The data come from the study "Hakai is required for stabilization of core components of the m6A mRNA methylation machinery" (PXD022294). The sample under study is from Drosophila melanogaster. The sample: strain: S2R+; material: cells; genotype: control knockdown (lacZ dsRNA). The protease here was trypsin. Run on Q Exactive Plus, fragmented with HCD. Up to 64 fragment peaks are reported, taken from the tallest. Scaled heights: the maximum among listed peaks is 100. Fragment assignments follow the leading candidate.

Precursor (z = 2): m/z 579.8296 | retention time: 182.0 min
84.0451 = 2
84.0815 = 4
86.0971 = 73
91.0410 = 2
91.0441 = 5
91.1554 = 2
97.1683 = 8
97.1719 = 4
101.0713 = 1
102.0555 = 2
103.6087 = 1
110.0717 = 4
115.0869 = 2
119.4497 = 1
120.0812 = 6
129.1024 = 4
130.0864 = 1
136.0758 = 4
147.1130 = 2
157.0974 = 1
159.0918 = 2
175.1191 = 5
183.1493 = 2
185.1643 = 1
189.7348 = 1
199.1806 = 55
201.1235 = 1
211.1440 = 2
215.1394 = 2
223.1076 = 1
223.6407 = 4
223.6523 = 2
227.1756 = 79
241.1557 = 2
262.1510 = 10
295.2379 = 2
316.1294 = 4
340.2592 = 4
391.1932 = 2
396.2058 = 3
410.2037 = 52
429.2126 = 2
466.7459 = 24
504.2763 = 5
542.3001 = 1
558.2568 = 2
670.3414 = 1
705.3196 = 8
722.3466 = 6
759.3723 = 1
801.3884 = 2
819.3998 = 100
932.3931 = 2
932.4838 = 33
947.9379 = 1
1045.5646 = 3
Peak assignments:
* 819.3998 = y6
* 227.1756 = b2
* 86.0971 = imm L/I
* 199.1806 = a2
* 410.2037 = y6++
* 932.4838 = y7
* 466.7459 = y7++
* 262.1510 = y2
* 705.3196 = y5-NH3
* 722.3466 = y5
* 175.1191 = y1
* 504.2763 = y4
* 316.1294 = int PW(diox)
* 340.2592 = b3
* 1045.5646 = y8
* 391.1932 = y3
* 159.0918 = imm W
* 102.0555 = imm E
* 558.2568 = int PW(diox)LE
* 183.1493 = int LP-CO
* 429.2126 = int LPW(diox)
* 211.1440 = int LP
* 84.0451 = imm E-H2O
* 801.3884 = y6-H2O
* 542.3001 = int LLPW(diox)
Proposed peptide: LLLPW(diox)LESR - probable
PTMs: dioxidation on W5 | Calculated monoisotopic mass: 1157.6445 Da | Explained intensity: 86% | Backbone bonds with an ion: 8 of 8 | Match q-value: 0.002 | Residues whose order the peaks leave open: none